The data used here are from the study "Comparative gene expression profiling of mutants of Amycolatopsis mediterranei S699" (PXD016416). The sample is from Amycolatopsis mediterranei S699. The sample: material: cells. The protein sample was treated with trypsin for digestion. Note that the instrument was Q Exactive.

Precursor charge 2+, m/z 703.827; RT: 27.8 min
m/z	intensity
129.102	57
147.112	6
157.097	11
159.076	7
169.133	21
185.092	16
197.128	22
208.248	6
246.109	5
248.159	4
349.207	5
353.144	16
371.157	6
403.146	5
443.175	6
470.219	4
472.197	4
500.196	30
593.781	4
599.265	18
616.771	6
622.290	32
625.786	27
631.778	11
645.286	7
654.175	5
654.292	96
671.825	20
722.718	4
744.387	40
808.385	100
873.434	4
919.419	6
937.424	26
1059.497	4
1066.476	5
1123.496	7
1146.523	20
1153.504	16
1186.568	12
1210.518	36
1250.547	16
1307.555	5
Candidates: {"VPSE[+57.0215]EPNTM[+15.9949]TTK": "50%", "[+57.0215]-VPSEEPNTM[+15.9949]TTK": "20%"}
The fragments leave the site open.
Observed mass: 1405.639 Da
Annotated peaks, assuming the first: 147.11 (y1), 248.16 (y2), 349.21 (y3), 808.39 (y7), 937.42 (y8), 1123.50 (y9), 1210.52 (y10), 1307.56 (y11), 654.29 (y11²⁺), 197.13 (b2), 470.22 (b4), 599.27 (b5), 129.10 (y1-H2O), 744.39 (y7-CH4SO), 873.43 (y8-CH4SO), 919.42 (y8-H2O), 1059.50 (y9-CH4SO), 1146.52 (y10-CH4SO), 622.29 (y11-CH4SO²⁺), 645.29 (y11-H2O²⁺), 169.13 (a2), 671.83 (prec-CH4SO²⁺), 157.10 (internal PS-CO), 185.09 (internal PS), 353.14 (internal PSE[+57.0215]-H2O), 371.16 (internal PSE[+57.0215]), 403.15 (internal SE[+57.0215]E), 500.20 (internal PSE[+57.0215]E)